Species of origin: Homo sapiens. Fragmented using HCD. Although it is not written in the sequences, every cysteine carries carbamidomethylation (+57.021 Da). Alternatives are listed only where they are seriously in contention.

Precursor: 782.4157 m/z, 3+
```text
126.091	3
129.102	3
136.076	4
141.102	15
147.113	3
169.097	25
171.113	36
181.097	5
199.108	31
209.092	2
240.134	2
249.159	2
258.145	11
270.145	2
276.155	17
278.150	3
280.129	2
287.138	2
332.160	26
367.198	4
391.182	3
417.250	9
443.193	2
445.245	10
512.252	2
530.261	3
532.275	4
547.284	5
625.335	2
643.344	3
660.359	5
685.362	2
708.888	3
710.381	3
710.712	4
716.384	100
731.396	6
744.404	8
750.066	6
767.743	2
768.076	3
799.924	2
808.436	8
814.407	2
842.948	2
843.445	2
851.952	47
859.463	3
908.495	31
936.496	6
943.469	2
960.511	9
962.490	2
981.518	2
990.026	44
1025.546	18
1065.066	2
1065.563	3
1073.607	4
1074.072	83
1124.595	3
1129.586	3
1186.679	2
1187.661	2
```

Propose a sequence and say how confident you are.
PTPAYLSQATELITQALRDEK 0.99

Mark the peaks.
  147.113 y1
  276.155 y2
  391.182 y3
  547.284 y4
  859.463 y7
  960.511 y8
  1186.679 y10
  708.888 y12++
  744.404 y13++
  808.436 y14++
  851.952 y15++
  908.495 y16++
  990.026 y17++
  1025.546 y18++
  1074.072 y19++
  716.384 y19+++
  1124.595 y20++
  750.066 y20+++
  199.108 b2
  367.198 b4
  530.261 b5
  643.344 b6
  129.102 y1-H2O
  258.145 y2-H2O
  799.924 y14-NH3++
  842.948 y15-H2O++
  843.445 y15-NH3++
  981.518 y17-NH3++
  1065.066 y19-H2O++
  1065.563 y19-NH3++
  181.097 b2-H2O
  278.150 b3-H2O
  512.252 b5-H2O
  625.335 b6-H2O
  171.113 a2
  141.102 internal PA-CO
  169.097 internal PA
  270.145 internal TPA
  332.160 internal PAY
  445.245 internal PAYL
  532.275 internal PAYLS
  136.076 imm Y